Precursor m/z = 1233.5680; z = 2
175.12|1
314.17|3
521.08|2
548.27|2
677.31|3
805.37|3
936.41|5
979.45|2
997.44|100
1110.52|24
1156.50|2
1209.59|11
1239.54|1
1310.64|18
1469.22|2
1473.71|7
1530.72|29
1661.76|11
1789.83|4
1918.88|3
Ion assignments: y1 (175.12); y8 (997.44); y9 (1110.52); y10 (1209.59); y11 (1310.64); y12 (1473.71); y13 (1530.72); y14 (1661.76); y15 (1789.83); y16 (1918.88); b3 (314.17); b5 (548.27); b6 (677.31); b7 (805.37); b8 (936.41); b10 (1156.50); b11-H2O (1239.54)
Rank 1: ALEYAEQMGYTVIPSC(cam)SYVER (confidence 0.99)
Theoretical neutral mass: 2465.1243 Da | Mass error: -1.2 ppm | Explained intensity: 97% | Cleavages seen: 11 of 20 | Protein: N-acetyltransferase domain-containing protein (PP_2323, Q88KG7) | Organism: Pseudomonas putida | Measured neutral mass: 2465.121 Da

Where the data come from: Taxonomy: Pseudomonas putida KT2440. Sample details: strain: PaW85 (KT2440 isogenic); material: whole cells; genotype: rluA deletion; medium: M9 glucose + casamino acids; time: mid-log phase. Cleaved with trypsin. The mass spectrometer used for acquisition was LTQ Orbitrap XL.